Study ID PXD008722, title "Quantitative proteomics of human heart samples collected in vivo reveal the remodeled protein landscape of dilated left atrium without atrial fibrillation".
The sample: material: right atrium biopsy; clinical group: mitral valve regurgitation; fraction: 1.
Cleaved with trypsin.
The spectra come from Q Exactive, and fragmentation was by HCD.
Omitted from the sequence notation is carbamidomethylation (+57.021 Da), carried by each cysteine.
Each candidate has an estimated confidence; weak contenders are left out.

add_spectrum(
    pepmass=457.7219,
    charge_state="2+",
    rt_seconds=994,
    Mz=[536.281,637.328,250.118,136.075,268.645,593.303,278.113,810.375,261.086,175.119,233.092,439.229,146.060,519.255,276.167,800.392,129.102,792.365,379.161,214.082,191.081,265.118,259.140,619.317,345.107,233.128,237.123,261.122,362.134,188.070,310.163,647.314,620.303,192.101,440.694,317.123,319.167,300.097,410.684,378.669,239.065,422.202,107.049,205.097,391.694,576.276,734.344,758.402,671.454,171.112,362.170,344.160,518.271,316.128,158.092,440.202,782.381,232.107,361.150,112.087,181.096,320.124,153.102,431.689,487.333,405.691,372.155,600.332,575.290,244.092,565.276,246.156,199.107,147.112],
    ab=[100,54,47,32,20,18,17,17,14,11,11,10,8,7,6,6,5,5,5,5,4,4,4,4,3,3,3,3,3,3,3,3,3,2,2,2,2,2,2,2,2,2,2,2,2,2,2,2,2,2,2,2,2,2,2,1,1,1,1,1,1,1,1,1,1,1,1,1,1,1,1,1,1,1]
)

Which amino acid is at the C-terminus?
R, that is, arginine.

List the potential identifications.
NYTPYTR
Conf.: high

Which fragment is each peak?
112.087,imm. R-NH3
136.075,imm. Y
158.092,y1-NH3
171.112,TP-CO internal
175.119,y1
181.096,TP-H2O internal
199.107,TP internal
233.128,PY-CO internal
237.123,YT-CO internal
250.118,a2
259.140,y2-NH3
261.086,b2-NH3
261.122,PY internal
265.118,YT internal
268.645,y4++
276.167,y2
278.113,b2
310.163,y5-H2O++
319.167,y5++
344.160,YTP-H2O internal
361.150,b3-H2O
362.134,b3-NH3
362.170,YTP internal
379.161,b3
391.694,y6-H2O++
422.202,y3-NH3
439.229,y3
518.271,y4-H2O
519.255,y4-NH3
536.281,y4
619.317,y5-H2O
620.303,y5-NH3
637.328,y5
782.381,y6-H2O
800.392,y6

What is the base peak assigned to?
m/z 536.281 is identified as y4, representing the last 4 residues (PYTR), charge 1+.

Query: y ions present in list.
y1, y2, y3, y4, y5 and y6.

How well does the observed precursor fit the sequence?
theoretical_mz=457.7220; error=-0.1 ppm.

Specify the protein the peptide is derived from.
Myocardial zonula adherens protein (MYZAP, P0CAP1), residues 449 to 455.